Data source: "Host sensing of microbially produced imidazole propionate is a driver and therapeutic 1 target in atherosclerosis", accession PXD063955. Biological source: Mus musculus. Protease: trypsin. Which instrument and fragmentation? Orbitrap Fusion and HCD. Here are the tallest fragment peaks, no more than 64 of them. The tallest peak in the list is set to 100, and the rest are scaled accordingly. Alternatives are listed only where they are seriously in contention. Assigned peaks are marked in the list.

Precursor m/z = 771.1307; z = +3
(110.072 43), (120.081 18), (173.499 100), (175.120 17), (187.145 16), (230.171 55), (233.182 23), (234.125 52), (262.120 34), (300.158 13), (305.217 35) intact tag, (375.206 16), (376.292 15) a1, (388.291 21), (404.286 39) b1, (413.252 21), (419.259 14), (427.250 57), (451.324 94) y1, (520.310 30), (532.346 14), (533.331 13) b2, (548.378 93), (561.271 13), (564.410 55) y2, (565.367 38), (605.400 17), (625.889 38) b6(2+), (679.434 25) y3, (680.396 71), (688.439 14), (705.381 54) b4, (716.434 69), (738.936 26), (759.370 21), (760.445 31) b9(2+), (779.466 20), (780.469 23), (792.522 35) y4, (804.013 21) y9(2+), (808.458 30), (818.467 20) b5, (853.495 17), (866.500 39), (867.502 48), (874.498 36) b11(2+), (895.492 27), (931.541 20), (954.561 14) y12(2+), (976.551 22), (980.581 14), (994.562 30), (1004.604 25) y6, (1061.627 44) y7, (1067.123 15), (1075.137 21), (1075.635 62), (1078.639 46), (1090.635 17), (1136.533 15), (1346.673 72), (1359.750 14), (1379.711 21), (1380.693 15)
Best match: [+304.2071]-VEGDLK[+304.2071]GPDIDIK[+304.2071]
Match confidence: very high, 99%
PTMs: a TMTpro tag on the N-terminus, a TMTpro tag on K6 and a TMTpro tag on K13
Share of listed intensity explained: 28%
Backbone bonds with an ion: 10 of 12
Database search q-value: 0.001
Observed mass: 2310.370 Da